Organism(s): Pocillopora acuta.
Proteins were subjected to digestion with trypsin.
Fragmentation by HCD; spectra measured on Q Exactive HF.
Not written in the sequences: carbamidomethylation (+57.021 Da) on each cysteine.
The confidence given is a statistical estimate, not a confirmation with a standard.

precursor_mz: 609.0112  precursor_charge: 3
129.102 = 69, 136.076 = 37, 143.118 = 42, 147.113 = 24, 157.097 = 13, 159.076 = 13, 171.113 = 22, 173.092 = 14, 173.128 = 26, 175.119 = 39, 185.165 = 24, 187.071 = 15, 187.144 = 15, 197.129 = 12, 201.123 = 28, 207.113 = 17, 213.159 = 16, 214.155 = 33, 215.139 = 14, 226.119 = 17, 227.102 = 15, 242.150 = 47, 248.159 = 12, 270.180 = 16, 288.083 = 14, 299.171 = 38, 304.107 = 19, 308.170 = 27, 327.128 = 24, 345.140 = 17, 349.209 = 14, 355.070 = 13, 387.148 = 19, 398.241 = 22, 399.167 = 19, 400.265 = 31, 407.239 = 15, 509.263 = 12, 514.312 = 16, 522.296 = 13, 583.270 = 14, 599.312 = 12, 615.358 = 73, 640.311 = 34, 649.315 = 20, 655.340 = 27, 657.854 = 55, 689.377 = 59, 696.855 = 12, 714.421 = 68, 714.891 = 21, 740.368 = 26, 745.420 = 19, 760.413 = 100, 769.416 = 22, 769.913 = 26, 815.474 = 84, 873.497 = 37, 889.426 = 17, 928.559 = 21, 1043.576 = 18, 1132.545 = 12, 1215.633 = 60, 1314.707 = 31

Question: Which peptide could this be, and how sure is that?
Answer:
* VGIQIVGDDLTVTNPKR	secure, 99%

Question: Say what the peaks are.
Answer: 129.102 is a2, 157.097 is b2, 175.119 is y1, 270.180 is b3, 288.083 is int. GDD, 299.171 is int. GIQ, 387.148 is int. VGDD, 398.241 is b4, 400.265 is y3, 514.312 is y4, 522.296 is y9^2, 599.312 is y11-H2O^2, 615.358 is y5, 657.854 is y12^2, 714.421 is y6, 769.416 is y14-H2O^2, 769.913 is y14-NH3^2, 815.474 is y7, 928.559 is y8, 1043.576 is y9, 1215.633 is y11, 1314.707 is y12